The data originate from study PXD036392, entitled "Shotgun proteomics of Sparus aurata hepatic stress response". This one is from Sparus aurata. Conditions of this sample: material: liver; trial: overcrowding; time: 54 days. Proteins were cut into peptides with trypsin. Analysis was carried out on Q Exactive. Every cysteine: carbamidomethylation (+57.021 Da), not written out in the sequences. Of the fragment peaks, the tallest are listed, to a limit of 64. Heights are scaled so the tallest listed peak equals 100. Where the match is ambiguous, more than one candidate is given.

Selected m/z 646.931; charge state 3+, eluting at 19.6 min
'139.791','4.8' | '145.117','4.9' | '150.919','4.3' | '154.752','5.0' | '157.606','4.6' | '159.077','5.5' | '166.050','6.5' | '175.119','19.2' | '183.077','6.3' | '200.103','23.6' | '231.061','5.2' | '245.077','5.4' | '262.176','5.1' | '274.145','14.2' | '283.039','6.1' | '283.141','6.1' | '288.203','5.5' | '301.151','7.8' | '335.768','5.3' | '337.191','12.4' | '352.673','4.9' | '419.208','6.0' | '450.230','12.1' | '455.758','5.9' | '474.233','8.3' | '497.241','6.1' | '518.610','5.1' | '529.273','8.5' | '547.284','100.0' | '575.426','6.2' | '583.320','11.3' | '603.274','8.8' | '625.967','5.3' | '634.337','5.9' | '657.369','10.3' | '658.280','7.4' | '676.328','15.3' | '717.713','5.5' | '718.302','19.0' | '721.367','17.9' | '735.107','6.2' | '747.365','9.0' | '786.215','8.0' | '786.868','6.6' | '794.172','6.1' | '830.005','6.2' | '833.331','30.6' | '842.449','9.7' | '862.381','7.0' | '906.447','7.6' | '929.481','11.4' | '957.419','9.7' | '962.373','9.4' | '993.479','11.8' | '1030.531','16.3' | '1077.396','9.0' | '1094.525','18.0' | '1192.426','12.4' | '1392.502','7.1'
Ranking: {"SRETEDDEDDAEPSTSR": "99%"}
Modifications: none | Share of listed intensity explained: 47% | Bonds covered: 11 of 16 | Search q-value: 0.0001 | From protein: Splicing factor Cactin (CACTIN, A0A671X672) | Observed mass: 1937.771 Da
Peak identities:
175.119	y1+
450.230	y4+
547.284	y5+
274.145	y5++
676.328	y6+
747.365	y7+
474.233	b4+
603.274	b5+
718.302	b6+
833.331	b7+
962.373	b8+
1077.396	b9+
1192.426	b10+
1392.502	b12+
529.273	y5-H2O+
231.061	int(DD)
245.077	int(ED)